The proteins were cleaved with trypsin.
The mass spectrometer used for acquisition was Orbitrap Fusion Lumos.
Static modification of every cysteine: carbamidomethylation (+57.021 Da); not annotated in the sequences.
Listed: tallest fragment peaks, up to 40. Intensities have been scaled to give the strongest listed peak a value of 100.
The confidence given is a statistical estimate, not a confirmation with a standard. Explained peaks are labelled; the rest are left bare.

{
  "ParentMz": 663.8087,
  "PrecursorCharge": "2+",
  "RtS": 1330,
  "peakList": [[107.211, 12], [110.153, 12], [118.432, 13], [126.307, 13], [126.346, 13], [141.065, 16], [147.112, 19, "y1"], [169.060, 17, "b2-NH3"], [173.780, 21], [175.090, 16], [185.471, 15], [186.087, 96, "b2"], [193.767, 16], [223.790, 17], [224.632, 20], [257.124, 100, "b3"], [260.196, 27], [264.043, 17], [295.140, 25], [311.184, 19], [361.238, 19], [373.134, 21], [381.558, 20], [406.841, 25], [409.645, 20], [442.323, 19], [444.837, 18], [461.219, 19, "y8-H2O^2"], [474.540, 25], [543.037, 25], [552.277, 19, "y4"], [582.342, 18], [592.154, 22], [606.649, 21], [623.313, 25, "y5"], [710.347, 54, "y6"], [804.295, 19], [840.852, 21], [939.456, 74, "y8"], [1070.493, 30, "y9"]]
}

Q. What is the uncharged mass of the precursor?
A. (m/z − 1.00728) × 2 = 1325.603 Da.

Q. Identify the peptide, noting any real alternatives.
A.
1. ANAMTQSANQYK (prob. 99%)

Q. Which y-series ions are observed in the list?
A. y1, y4, y5, y6, y8 and y9.

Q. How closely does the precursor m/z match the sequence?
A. Error -0.4 ppm vs. calculated m/z 663.8090.

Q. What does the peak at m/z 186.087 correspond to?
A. m/z 186.087, ion b2, the first 2 residues (AN), charge 1+.